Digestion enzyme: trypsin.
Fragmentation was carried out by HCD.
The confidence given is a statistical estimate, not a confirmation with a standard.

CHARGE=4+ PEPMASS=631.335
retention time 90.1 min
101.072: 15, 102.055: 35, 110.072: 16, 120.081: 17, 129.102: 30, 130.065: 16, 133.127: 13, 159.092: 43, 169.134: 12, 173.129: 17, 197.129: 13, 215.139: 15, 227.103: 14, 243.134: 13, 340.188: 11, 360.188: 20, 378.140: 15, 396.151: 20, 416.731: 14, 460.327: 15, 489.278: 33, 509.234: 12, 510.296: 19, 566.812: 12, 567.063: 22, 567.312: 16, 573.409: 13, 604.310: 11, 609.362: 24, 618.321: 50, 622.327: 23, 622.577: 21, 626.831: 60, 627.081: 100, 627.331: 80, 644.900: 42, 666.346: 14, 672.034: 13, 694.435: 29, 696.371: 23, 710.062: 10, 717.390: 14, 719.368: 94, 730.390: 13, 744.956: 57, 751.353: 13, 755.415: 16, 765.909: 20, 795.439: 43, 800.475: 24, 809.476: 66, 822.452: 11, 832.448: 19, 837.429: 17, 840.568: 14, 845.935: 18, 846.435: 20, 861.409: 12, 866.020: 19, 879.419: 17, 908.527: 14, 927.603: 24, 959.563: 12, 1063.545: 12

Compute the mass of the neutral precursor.
Using (m/z − 1.00728) × 4, the mass is 2521.311 Da.

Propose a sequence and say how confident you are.
EEHLLEQLAKLEQELTEGREK - 99%

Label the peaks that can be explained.
101.072 → imm Q
102.055 → a1
110.072 → imm H
129.102 → y1-H2O
197.129 → internal LT-H2O
215.139 → internal LT
243.134 → internal LE
360.188 → y6²⁺
378.140 → b3-H2O
396.151 → b3
416.731 → y7²⁺
489.278 → y4
509.234 → b4
566.812 → y19⁴⁺
567.063 → y19⁴⁺ isotope
567.312 → y19⁴⁺ 2nd isotope
604.310 → b5-H2O
618.321 → y5
622.327 → b5
626.831 → p-H2O⁴⁺
627.081 → p-NH3⁴⁺
627.331 → p-NH3⁴⁺ isotope
666.346 → y11²⁺
672.034 → y17³⁺
717.390 → b12²⁺
719.368 → y6
730.390 → y12²⁺
751.353 → b6
755.415 → y19³⁺
765.909 → y13²⁺
822.452 → y14²⁺
832.448 → y7
837.429 → b14-NH3²⁺
845.935 → b14²⁺
846.435 → b14²⁺ isotope
861.409 → b7-H2O
879.419 → b7
1063.545 → b9